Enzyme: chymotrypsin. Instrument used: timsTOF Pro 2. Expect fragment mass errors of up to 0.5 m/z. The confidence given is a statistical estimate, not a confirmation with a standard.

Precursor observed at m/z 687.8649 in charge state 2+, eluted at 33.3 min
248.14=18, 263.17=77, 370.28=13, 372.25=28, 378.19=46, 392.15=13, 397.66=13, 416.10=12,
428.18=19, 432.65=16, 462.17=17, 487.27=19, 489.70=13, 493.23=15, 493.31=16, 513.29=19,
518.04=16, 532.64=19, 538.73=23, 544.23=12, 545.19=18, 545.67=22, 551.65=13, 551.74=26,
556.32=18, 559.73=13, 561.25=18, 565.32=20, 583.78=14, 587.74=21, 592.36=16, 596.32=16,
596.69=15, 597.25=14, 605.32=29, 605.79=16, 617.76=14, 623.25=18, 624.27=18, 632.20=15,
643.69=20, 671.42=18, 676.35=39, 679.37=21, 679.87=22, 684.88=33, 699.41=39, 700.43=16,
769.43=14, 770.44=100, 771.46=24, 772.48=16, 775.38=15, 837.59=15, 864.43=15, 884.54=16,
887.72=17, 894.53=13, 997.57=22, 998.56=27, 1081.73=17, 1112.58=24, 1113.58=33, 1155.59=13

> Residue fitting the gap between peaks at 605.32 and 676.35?
The interval measures 71.03 and matches alanine (A), residue mass 71.04.

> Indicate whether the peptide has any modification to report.
No modification to report.

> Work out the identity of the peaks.
ion	m/z
y2+ +PF	263.17
y3+ +D	378.19
y5+ +IN	605.32
y6+ +A	676.35
y7+ +V	775.38
b4+	372.25
b5+ +D	487.27
b7+ +IV	699.41
b8+ +A	770.44
b10+ +IN	997.57
b11+ +D	1112.58
a7+	671.42
b7+ isotope	700.43
b8+ isotope	771.46

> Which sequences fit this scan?
SGKVDIVAINDPF 98%

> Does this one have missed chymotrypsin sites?
No, none.